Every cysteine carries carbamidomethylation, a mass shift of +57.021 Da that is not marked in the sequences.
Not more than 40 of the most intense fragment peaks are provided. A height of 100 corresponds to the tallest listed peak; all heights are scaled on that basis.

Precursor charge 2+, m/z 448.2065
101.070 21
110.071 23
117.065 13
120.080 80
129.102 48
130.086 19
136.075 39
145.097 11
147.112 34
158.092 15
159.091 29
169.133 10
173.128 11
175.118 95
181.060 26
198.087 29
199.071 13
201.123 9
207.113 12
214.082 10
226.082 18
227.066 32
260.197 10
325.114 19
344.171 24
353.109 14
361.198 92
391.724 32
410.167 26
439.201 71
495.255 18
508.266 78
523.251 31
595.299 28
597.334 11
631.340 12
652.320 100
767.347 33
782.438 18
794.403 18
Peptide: QDGSFWR
Estimated probability: 99%
Mods: none | Calculated monoisotopic mass: 894.3984 Da | Matched intensity: 58% | Order not shown by the fragments: none
Fragment matches: a1 101.07, imm F 120.08, y1-NH3 158.09, imm W 159.09, y1 175.12, b2-H2O 226.08, b2-NH3 227.07, y2-NH3 344.17, y2 361.20, parent-H2O^2 439.20, y3 508.27, y4 595.30, y5 652.32, y6 767.35

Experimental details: Experimental condition: organism: Meandrina meandrites; material: coral nubbin (tissue with skeleton). Peptides were produced with trypsin as the protease. Spectra were acquired on Orbitrap Fusion Lumos.